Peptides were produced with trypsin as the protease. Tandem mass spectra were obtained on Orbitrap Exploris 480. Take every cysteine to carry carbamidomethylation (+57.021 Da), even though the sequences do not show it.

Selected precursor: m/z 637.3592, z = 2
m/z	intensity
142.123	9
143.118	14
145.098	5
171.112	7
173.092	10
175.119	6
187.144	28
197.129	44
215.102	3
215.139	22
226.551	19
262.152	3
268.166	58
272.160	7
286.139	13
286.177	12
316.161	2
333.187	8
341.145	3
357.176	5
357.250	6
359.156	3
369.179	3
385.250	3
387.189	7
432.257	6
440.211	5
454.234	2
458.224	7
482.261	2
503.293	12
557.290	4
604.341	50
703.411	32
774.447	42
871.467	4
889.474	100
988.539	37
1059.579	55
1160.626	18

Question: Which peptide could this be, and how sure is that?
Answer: ITAVDAVTAVASR
Assignment confidence: almost certain, 99%

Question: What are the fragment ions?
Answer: 143.12 is internal AV-28, 145.10 is internal TA-28, 171.11 is internal AV, 173.09 is internal TA, 175.12 is y1, 187.14 is a2, 197.13 is b2-18, 215.10 is internal VD, 215.14 is b2, 262.15 is y2, 268.17 is b3-18, 272.16 is internal TAV, 286.14 is internal AVD, 286.18 is b3, 316.16 is y3-17, 333.19 is y3, 357.18 is internal AVDA, 357.25 is a4, 385.25 is b4, 387.19 is internal TAVD, 432.26 is y4, 482.26 is b5-18, 503.29 is y5, 604.34 is y6, 703.41 is y7, 774.45 is y8, 871.47 is y9-18, 889.47 is y9, 988.54 is y10, 1059.58 is y11, 1160.63 is y12

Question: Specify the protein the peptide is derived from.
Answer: amidase (DAEQUDRAFT_660813, A0A165U0Y6, Daedalea quercina), residues 71 to 83 (shared; other genes: 2).

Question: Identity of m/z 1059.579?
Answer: The m/z 1059.579 peak is y11, meaning the last 11 residues (AVDAVTAVASR), charge 1+.